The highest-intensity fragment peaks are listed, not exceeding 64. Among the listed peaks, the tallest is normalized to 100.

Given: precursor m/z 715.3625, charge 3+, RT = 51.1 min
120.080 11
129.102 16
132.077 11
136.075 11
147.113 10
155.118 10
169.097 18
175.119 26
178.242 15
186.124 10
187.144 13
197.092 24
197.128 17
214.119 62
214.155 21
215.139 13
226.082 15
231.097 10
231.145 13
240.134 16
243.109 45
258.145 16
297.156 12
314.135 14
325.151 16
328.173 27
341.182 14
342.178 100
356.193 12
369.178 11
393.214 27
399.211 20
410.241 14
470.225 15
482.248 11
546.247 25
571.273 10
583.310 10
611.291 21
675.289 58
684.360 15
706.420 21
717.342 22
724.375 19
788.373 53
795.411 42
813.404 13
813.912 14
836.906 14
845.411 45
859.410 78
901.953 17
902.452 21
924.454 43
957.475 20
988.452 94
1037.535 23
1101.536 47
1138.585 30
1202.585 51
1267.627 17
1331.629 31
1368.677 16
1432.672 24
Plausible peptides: {"VNQIGSLTETLEAIEM(ox)AH(ox)R": "fairly high"}
Monoisotopic mass: 2143.0579 Da; Error: +3.6 ppm; Intensity explained: 76%; Bond coverage: 15 of 18; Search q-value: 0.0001; Species: Prevotella intermedia; Residues the ladder does not order: V1-N2, G5-L7
Peak identities:
y1: 175.119
a2: 186.124
int. LT-CO: 187.144
b2-NH3: 197.092
int. LT-H2O: 197.128
b2: 214.119
int. LT: 215.139
int. TE: 231.097
int. IGS-H2O: 240.134
int. NQ: 243.109
int. IGS: 258.145
b3-NH3: 325.151
y2: 328.173
b3: 342.178
int. NQI: 356.193
y3: 399.211
y4-CH4SO: 482.248
y4: 546.247
y5-CH4SO: 611.291
y5: 675.289
y6-CH4SO: 724.375
y6: 788.373
y7-CH4SO: 795.411
y15++: 845.411
y7: 859.410
y16++: 901.953
y16++ M+1: 902.452
y8-CH4SO: 924.454
y17-NH3++: 957.475
y8: 988.452
y9-CH4SO: 1037.535
y9: 1101.536
y10-CH4SO: 1138.585
y10: 1202.585
y11-CH4SO: 1267.627
y11: 1331.629
y12-CH4SO: 1368.677
y12: 1432.672

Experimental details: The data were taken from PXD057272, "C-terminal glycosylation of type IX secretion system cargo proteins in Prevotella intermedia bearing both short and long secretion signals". The sample was prepared from Prevotella intermedia ATCC 25611 = DSM 20706. The sample: strain: ATCC 25611; medium: brain-heart infusion and tryptic soy broth with hemin, vitamin K and cysteine; time: 24 h growth. The digesting enzyme was trypsin. Spectra from Orbitrap Fusion Lumos.